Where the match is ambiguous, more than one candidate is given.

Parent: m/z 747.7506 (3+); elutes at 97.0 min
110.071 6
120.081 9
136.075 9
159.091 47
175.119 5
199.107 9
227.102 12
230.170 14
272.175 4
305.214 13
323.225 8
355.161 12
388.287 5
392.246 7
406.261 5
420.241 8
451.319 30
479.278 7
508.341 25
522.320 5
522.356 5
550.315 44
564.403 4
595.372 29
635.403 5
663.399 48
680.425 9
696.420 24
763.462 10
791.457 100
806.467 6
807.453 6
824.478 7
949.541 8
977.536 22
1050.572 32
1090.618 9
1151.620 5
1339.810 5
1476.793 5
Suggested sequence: (+304.21)-SSALQWLTPEQTSGK(+304.21)
Confidence: firm
Also possible: none found
Intensity explained: 84%
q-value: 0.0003
From protein: Leukotriene A-4 hydrolase (Lta4h, P24527)
Residues: 113-127
Observed mass: 2240.230 Da
Order not fixed by the main ion series: P9-E10
Fragment ions: 159.091 [imm(W)], 199.107 [int TP], 227.102 [int PE], 305.214 [whole tag], 355.161 [int PEQ], 392.246 [b1], 451.319 [y1], 479.278 [b2], 508.341 [y2], 522.320 [a3], 550.315 [b3], 595.372 [y3], 635.403 [a4], 663.399 [b4], 696.420 [y4], 763.462 [a5], 791.457 [b5], 806.467 [y5-18], 807.453 [y5-17], 824.478 [y5], 949.541 [a6], 977.536 [b6], 1050.572 [y7], 1090.618 [b7], 1151.620 [y8]

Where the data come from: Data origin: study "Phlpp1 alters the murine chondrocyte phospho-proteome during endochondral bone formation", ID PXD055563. The sample is from Mus musculus. Sample details: material: chondrocytes; extract: total protein (unenriched); fraction: 01. Cleaved with trypsin. Analysis was carried out on Orbitrap Fusion Lumos.